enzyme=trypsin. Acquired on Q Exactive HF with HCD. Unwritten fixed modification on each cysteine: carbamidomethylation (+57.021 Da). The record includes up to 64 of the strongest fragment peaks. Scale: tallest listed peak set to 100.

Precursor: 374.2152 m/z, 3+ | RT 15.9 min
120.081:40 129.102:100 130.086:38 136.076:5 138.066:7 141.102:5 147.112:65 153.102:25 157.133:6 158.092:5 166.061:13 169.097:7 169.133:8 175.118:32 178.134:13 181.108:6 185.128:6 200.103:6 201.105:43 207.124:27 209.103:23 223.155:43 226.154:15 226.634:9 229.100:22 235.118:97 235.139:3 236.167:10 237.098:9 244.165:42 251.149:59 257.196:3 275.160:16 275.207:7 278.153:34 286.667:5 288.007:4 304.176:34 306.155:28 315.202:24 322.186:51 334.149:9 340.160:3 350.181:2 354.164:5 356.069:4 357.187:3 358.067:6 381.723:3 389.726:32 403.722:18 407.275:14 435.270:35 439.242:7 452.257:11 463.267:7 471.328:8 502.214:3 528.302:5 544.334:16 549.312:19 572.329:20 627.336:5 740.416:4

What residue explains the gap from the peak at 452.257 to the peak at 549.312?
gap=97.055; residue=proline (P); residue mass=97.053

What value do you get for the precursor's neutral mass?
Take the m/z, subtract 1.00728, multiply what remains by 3, and you get 1119.624 Da.

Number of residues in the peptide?
Residues: 10.

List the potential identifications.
{"HLALHPHAPK": "99%"}

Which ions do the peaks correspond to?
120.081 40 none
129.102 100 y1-H2O
130.086 38 y1-NH3
136.076 5 none
138.066 7 none
141.102 5 internal-AP-CO
147.112 65 y1
153.102 25 none
157.133 6 internal-LA-CO
158.092 5 none
166.061 13 none
169.097 7 internal-AP
169.133 8 none
175.118 32 none
178.134 13 none
181.108 6 internal-HA-CO
185.128 6 internal-LA
200.103 6 none
201.105 43 none
207.124 27 internal-HP-CO
209.103 23 internal-HA
223.155 43 a2
226.154 15 y2-H2O
226.634 9 y4++
229.100 22 none
235.118 97 internal-HP
235.139 3 none
236.167 10 none
237.098 9 none
244.165 42 y2
251.149 59 b2
257.196 3 none
275.160 16 y5++
275.207 7 none
278.153 34 none
286.667 5 b5++
288.007 4 none
304.176 34 b3-H2O
306.155 28 internal-PHA
315.202 24 y3
322.186 51 b3
334.149 9 none
340.160 3 none
350.181 2 none
354.164 5 none
356.069 4 none
357.187 3 none
358.067 6 none
381.723 3 none
389.726 32 none
403.722 18 b7++
407.275 14 a4
435.270 35 b4
439.242 7 b8++
452.257 11 y4
463.267 7 none
471.328 8 none
502.214 3 none
528.302 5 none
544.334 16 a5
549.312 19 y5
572.329 20 b5
627.336 5 none
740.416 4 none

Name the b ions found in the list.
b2, b3, b4, b5, b7 and b8.

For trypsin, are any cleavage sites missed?
No, none.